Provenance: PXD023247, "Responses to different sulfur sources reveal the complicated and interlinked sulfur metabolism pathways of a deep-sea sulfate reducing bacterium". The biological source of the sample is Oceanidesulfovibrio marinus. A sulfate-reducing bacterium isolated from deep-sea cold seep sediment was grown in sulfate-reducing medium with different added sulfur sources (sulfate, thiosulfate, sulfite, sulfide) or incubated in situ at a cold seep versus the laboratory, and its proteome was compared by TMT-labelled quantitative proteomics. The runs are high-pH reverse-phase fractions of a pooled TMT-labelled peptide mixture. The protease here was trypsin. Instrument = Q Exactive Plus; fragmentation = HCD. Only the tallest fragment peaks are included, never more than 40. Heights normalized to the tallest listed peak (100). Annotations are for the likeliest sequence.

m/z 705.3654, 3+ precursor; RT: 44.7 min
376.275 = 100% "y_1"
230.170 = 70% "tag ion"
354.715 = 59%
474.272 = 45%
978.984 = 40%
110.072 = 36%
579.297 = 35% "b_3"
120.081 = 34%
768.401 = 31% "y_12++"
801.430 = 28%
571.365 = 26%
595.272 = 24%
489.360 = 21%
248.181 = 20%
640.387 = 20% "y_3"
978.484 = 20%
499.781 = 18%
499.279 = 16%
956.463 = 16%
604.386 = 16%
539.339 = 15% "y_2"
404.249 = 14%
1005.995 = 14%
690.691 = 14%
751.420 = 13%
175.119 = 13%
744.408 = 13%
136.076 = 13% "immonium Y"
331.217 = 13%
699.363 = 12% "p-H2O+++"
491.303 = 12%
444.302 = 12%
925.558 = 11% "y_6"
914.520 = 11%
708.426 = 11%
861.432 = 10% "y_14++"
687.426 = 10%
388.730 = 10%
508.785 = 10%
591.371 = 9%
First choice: [+229.1629]-YADGLTMADTAITYK[+229.1629], carrying a sodium ion in place of a proton (+21.982 Da) at an undetermined site
How sure: toss-up
Neutral mass: 2113.074 Da